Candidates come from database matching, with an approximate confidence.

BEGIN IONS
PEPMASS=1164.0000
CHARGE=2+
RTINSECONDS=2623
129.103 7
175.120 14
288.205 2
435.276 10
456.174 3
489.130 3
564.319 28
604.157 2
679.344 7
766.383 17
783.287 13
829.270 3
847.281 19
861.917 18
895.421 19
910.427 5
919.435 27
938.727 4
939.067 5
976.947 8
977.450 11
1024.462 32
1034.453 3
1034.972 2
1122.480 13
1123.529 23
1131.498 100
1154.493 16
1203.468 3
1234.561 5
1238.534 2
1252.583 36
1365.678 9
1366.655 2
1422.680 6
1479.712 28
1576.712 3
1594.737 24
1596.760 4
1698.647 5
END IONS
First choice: QMDDDKDGGIEVEESDEFIR (confidence 0.90)
Elemental formula: C95H147N25O41S
Calculated monoisotopic mass: 2325.9907 Da
Mass error: -2.3 ppm
Matched intensity: 62%
Bonds covered: 18 of 19
Precursor neutral mass: 2325.985 Da
Stretches of unproven order: Q1-M2
Annotation:
| m/z | ion |
|---|---|
| 175.120 | y1 |
| 288.205 | y2 |
| 435.276 | y3 |
| 564.319 | y4 |
| 679.344 | y5 |
| 766.383 | y6 |
| 861.917 | y15²⁺ |
| 895.421 | y7 |
| 910.427 | y16-H2O²⁺ |
| 919.435 | y16²⁺ |
| 976.947 | y17²⁺ |
| 977.450 | y17²⁺+i |
| 1024.462 | y8 |
| 1034.453 | y18²⁺ |
| 1123.529 | y9 |
| 1234.561 | y10-H2O |
| 1252.583 | y10 |
| 1365.678 | y11 |
| 1422.680 | y12 |
| 1479.712 | y13 |
| 1576.712 | y14-H2O |
| 1594.737 | y14 |

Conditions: Sample organism: Homo sapiens. Digestion: trypsin. Fragmentation used: HCD.